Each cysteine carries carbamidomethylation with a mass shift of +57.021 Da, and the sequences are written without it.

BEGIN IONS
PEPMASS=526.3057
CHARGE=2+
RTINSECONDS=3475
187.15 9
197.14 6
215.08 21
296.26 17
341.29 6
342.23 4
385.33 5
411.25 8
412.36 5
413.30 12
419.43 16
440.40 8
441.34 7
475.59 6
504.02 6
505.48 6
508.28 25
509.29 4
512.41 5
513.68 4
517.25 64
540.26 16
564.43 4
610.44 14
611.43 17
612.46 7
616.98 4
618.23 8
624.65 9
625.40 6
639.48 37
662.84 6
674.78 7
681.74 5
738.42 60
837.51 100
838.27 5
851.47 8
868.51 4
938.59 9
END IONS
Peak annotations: y3 (411.25) | y4 (540.26) | y5 (639.48) | y6 (738.42) | y7 (837.51) | y7(2+) (419.43) | y8 (938.59) | b2 (215.08) | b4 (413.30) | b5 (512.41) | b2-H2O (197.14) | b3-H2O (296.26) | a2 (187.15) | a4 (385.33) | parent-H2O(2+) (517.25)
Suggested sequence: ITVVVETYK
P(correct): 99%
Modifications: none
Monoisotopic mass: 1050.5961 Da
Share of listed intensity explained: 67%
Bond coverage: 6 of 8
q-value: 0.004
Specificity: one end was not made by the enzyme
Order not fixed by the main ion series: T7-K9

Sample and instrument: Species of origin: Bacillus subtilis subsp. subtilis str. 168. Recorded for this sample: strain: 168 trp+; material: cells; extract: trypsin digest; method: LTQ Orbitrap Elite, CID. Digested with trypsin. Fragmentation = CID. Low-resolution MS/MS; allow 0.5 m/z on fragment masses.